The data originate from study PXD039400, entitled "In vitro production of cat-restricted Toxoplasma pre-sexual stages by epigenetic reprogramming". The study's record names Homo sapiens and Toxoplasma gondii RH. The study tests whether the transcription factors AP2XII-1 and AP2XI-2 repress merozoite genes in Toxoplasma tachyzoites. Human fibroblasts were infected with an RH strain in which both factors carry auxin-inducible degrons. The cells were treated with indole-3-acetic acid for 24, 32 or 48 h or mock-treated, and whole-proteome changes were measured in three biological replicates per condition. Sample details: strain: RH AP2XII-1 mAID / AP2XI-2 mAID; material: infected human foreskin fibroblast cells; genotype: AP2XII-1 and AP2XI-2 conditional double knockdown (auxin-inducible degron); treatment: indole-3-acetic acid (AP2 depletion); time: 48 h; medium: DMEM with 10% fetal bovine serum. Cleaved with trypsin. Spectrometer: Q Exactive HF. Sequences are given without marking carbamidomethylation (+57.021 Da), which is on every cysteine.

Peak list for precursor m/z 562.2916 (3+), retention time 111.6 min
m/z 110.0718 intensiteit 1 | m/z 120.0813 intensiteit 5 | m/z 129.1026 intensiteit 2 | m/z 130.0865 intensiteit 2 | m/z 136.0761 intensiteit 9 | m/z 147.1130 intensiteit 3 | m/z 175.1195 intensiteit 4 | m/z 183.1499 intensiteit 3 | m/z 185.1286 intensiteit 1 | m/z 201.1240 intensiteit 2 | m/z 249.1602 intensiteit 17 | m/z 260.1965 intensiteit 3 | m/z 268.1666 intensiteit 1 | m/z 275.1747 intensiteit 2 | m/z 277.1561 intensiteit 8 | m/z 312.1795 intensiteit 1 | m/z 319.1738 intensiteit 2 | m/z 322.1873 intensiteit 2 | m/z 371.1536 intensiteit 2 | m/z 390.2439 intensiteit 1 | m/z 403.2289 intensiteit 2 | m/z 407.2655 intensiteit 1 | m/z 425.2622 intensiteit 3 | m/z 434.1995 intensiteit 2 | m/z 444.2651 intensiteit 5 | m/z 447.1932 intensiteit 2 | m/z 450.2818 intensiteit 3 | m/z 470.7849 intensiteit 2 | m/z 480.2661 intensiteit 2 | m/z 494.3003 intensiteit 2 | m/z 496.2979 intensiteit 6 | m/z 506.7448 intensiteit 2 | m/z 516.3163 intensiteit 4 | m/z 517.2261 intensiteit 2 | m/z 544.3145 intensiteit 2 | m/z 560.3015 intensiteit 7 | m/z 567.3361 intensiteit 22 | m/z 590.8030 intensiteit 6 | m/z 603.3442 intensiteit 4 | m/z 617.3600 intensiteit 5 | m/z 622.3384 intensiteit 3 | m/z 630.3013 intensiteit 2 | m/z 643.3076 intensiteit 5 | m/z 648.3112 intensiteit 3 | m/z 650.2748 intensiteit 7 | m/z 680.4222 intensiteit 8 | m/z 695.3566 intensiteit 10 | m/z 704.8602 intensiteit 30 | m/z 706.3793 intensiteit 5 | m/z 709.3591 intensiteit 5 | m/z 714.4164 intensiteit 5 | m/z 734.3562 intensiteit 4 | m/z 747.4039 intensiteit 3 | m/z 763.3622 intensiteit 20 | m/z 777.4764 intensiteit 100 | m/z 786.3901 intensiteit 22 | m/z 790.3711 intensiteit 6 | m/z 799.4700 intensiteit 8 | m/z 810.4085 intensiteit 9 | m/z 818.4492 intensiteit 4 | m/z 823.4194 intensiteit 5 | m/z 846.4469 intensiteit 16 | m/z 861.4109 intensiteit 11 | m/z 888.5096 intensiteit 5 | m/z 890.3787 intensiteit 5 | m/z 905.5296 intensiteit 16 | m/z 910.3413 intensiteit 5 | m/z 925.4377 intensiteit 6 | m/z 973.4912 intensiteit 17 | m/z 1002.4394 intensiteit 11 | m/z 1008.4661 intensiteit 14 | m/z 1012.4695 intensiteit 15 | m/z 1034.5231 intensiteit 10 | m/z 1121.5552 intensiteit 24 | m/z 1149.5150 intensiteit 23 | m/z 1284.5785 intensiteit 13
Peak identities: 147.1130 = y1, 260.1965 = y2, 407.2655 = y3, 494.3003 = y4, 312.1795 = y5^2, 590.8030 = y10^2, 648.3112 = y11^2, 704.8602 = y12^2, 786.3901 = y13^2, 277.1561 = b2, 390.2439 = b3, 129.1026 = y1-H2O, 130.0865 = y1-NH3, 973.4912 = b8-H2O, 249.1602 = a2, 120.0813 = imm F, 136.0761 = imm Y
Sequence: IYIDTNRDAESFLK
Est. probability: 0.99
Not ruled out: none
Modified residues: none | Molecular formula: C75H117N19O25 | Precursor mass error: +3.7 ppm | Share of listed intensity explained: 22% | Backbone bonds with an ion: 9 of 13 | Source protein: Clathrin heavy chain (BN1205_084360, B9PTE8) | Residues: 912-925